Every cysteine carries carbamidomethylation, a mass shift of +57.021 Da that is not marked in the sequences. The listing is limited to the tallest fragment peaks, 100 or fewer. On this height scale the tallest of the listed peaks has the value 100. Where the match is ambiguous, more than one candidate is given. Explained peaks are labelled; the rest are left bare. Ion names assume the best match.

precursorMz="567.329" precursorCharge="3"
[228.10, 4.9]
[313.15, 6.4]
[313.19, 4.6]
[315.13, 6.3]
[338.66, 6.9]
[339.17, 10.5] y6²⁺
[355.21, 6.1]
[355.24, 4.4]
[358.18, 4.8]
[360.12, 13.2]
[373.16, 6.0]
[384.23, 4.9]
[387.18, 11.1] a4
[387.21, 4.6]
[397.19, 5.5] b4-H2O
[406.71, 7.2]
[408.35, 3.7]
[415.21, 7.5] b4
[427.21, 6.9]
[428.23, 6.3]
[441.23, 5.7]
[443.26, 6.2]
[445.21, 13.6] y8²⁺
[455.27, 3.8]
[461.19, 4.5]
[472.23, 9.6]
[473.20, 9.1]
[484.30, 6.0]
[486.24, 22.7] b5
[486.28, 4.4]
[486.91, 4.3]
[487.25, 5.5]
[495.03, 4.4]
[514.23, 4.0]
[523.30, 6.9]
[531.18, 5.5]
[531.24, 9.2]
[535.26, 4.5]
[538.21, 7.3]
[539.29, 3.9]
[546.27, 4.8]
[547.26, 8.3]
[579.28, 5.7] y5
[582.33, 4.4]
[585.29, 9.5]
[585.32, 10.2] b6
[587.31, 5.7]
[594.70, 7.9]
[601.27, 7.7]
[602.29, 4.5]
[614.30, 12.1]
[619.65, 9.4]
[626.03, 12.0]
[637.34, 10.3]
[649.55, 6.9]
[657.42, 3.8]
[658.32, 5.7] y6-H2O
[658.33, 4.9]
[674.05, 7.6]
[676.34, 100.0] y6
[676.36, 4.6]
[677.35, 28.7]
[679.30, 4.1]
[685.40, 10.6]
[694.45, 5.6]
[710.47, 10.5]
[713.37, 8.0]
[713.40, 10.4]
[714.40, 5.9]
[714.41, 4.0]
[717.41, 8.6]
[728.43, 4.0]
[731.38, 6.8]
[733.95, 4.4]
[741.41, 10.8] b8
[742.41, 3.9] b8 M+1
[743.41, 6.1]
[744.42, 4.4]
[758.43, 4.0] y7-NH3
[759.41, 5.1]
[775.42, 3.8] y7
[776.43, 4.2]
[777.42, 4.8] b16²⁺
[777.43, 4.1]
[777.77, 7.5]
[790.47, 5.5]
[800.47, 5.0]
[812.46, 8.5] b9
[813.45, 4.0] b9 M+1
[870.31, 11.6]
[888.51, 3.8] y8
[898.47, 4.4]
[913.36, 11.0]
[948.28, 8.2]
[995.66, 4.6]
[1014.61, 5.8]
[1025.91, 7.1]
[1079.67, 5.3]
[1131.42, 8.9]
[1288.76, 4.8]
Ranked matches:
#1 VAMLAVVGALVPDFLGK	probable
Modifications: none; Chemical formula: C80H134N18O20S; Monoisotopic mass: 1698.9742 Da; Intensity explained: 30%; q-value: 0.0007; Protein: Chloroplast light-harvesting complex I protein Lhca3 (A4QPI1)

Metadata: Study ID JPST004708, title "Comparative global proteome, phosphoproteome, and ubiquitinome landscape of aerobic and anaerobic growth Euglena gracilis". Species: Euglena gracilis. Sample details: strain: NIES-48; material: cells; treatment: aerobic; medium: nitrogen-free modified Cramer-Myers medium pH 3.5; extract: K-epsilon-GG ubiquitin remnant peptide enrichment; method: timsTOF HT, 60 min gradient, DDA. Proteolysis was carried out with trypsin. Fragments were measured at unit resolution, so match them within 0.5 m/z.